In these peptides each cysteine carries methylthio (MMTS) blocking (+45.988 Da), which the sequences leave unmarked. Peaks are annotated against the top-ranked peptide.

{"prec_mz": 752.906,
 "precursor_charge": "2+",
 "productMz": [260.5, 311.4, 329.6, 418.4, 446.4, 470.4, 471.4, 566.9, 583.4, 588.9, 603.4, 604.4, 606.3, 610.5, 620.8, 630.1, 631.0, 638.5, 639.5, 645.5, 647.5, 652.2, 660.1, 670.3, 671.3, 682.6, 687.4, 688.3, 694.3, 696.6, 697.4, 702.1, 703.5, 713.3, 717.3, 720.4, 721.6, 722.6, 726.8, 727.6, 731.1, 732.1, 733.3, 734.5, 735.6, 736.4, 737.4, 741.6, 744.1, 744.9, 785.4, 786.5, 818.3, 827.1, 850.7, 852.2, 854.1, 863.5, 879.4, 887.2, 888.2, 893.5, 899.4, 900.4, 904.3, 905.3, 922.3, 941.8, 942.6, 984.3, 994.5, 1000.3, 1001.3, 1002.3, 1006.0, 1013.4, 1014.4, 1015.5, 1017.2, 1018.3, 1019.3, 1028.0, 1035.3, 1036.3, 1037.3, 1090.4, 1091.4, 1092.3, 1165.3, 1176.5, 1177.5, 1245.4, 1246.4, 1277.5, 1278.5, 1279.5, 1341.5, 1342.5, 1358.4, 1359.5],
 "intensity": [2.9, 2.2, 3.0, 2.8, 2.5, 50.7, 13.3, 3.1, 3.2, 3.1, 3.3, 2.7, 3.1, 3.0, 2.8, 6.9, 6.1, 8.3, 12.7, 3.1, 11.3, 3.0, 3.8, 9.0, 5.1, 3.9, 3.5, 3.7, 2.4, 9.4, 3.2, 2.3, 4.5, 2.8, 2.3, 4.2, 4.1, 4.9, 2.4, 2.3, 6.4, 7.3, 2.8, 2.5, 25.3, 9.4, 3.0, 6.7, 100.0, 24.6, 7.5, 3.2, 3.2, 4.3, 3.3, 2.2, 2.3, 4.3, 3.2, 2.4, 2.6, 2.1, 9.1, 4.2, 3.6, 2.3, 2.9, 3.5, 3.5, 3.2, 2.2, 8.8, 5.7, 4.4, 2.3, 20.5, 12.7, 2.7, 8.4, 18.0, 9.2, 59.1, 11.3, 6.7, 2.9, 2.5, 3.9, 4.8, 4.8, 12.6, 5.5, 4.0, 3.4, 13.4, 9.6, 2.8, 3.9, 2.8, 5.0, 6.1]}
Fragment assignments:
y4+: 470.4
y5+ +L: 583.4
y6+ +S: 670.3
y7+ +D: 785.4
y8+ +N: 899.4
y9+ +N: 1013.4
y10+ +Y: 1176.5
y11+ +T: 1277.5
y11++: 639.5
y12++ +N: 696.6
b8+: 922.3
b9+ +L: 1035.3
b11+ +PI: 1245.4
b8-H2O+: 904.3
b9-H2O+: 1017.2
b9-NH3+: 1018.3
b12-NH3+: 1341.5
precursor-H2O++: 744.1
y4+ M+1: 471.4
y6+ M+1: 671.3
y7+ M+1: 786.5
y8+ M+1: 900.4
y9+ M+1: 1014.4
b9-NH3+ M+1: 1019.3
b9+ M+1: 1036.3
y10+ M+1: 1177.5
b11+ M+1: 1246.4
y11+ M+1: 1278.5
b12-NH3+ M+1: 1342.5
First choice: INTYNNDSLPIIK
Match confidence: secure, 99%
Modified residues: none
Molecular formula: C67H109N17O22
Theoretical neutral mass: 1503.7933 Da
Explained intensity: 50%
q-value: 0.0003
Source protein: UMP-CMP kinase (BEMITA_LOCUS673, A0A9P0G1F3)
Location: 168-180
Neutral mass: 1503.797 Da

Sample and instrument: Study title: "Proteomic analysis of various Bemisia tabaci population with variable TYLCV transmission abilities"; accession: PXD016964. Sample source (organism): Bemisia tabaci. Cleaved with trypsin. Spectra from LTQ Orbitrap Velos. Fragments were measured at unit resolution, so match them within 0.5 m/z.